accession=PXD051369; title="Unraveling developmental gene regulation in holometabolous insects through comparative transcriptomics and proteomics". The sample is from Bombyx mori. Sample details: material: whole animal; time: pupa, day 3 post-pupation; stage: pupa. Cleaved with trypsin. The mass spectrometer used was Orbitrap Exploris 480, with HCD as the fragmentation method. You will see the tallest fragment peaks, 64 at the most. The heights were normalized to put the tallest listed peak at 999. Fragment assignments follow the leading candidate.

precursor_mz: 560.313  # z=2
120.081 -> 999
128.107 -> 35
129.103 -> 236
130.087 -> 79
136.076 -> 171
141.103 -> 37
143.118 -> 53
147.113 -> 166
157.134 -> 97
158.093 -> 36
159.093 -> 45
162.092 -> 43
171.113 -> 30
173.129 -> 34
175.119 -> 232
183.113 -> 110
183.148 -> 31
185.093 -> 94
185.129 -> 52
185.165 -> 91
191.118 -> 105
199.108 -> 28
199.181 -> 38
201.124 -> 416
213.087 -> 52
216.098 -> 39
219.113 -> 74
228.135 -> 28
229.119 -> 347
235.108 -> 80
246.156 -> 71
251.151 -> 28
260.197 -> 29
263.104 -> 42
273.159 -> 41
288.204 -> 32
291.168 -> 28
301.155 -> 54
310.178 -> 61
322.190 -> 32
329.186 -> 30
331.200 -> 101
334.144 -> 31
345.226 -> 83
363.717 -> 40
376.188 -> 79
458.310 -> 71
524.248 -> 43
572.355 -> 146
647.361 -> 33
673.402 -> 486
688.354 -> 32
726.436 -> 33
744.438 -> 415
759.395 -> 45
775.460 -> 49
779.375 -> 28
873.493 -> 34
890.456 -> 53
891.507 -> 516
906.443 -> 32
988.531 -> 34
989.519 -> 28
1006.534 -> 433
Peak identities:
mz,ion
175.119,y(1)+ +R
246.156,y(2)+ +A
345.226,y(3)+ +V
458.310,y(4)+ +L
572.355,y(5)+ +N
673.402,y(6)+ +T
744.438,y(7)+ +A
891.507,y(8)+ +F
1006.534,y(9)+ +D
229.119,b(2)+ +ID
376.188,b(3)+ +F
158.093,y(1)-NH3+
363.717,y(7)-H2O++
873.493,y(8)-H2O+
988.531,y(9)-H2O+
201.124,a(2)+
143.118,internal VA-CO
171.113,internal VA
191.118,internal FA-CO
216.098,internal TN
219.113,internal FA
228.135,internal NL
235.108,internal DF-CO
263.104,internal DF
329.186,internal TNL
120.081,Imm-F
Interpretation: IDFATNLVAR (prob. 99%)
Elemental formula: C50H82N14O15
Share of listed intensity explained: 69%
Cleavages seen: 9 of 9
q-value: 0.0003
From protein: Uridine 5'-monophosphate synthase (692850, Q2F642)
Residues: 221-230
Taxon: Bombyx mori
Stretches of unproven order: none